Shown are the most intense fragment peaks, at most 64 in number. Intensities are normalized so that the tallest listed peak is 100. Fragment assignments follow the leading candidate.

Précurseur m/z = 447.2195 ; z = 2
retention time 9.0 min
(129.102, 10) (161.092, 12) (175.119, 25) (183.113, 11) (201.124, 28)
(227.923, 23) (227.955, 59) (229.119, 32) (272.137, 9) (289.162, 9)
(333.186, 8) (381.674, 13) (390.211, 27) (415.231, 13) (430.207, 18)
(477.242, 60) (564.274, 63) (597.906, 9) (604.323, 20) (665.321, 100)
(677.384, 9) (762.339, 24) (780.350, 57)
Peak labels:
175.119 → y1 +R
333.186 → y3 +SA
390.211 → y4 +G
477.242 → y5 +S
564.274 → y6 +S
665.321 → y7 +T
780.350 → y8 +D
229.119 → b2 +LD
762.339 → y8-H2O
381.674 → y8-H2O^2
201.124 → a2
Putative IDs:
#1 LDTSSGSAR: 0.99
Elemental formula: C34H60N12O16; Theoretical neutral mass: 892.4250 Da; Precursor error: -0.6 ppm; Share of listed intensity explained: 68%; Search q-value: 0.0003; Neutral mass: 892.424 Da; Order not shown by the fragments: S7-A8

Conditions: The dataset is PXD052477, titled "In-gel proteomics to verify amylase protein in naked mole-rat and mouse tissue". The study's record names Mus musculus and Heterocephalus glaber. Experimental condition: extract: in-gel tryptic digest. The digesting enzyme was trypsin. Instrument: Orbitrap Exploris 480 (fragmentation by HCD).